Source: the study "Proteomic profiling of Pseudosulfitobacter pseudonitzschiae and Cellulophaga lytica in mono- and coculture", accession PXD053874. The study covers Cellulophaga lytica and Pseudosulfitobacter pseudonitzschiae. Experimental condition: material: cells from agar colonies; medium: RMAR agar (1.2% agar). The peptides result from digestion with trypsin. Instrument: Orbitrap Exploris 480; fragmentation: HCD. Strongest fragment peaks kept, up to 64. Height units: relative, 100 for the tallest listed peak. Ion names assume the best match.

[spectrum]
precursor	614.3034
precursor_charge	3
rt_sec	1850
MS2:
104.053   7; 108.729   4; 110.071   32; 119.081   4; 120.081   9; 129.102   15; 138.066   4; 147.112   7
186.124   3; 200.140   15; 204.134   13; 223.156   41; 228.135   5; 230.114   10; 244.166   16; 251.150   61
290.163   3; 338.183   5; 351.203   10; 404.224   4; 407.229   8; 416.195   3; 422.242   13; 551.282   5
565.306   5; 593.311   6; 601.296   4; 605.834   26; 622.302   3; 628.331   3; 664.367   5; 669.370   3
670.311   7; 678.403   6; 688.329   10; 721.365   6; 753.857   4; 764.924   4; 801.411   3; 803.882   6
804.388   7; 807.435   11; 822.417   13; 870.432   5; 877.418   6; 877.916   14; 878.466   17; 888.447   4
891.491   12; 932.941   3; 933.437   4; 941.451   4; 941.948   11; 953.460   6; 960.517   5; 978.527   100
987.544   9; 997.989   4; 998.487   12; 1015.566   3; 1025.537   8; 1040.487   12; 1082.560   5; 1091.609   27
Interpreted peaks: y1 +K (147.112), y2 +P (244.166), y3 +Y (407.229), y4 +W (593.311), y5 +Q (721.365), y6 +T (822.417), y7 +M (953.460), y8 +S (1040.487), b6 (601.296), b7 +S (688.329), b8 +L (801.411), b9 +S (888.447), y1-H2O (129.102), b7-H2O (670.311), b9-H2O (870.432), imm M (104.053)
Candidates:
* NSKDGVSLSMTQWYPK | 0.99
PTMs: none; Molecular formula: C81H125N21O26S; Monoisotopic mass: 1839.8825 Da; Backbone bonds with an ion: 10 of 15; Protein's organism: Cellulophaga lytica; Neutral mass: 1839.888 Da
Likely interfering peptide: HLSGGILEAFGK/2 at m/z 614.84, with y2 (204.134), b2 (251.150), b3 (338.183), y3 (351.203), y4 (422.242), y5 (551.282), y6 (664.367), b8 (807.435), y9 (891.491), y10 (978.527), b10 (1025.537), b11 (1082.560), y11 (1091.609)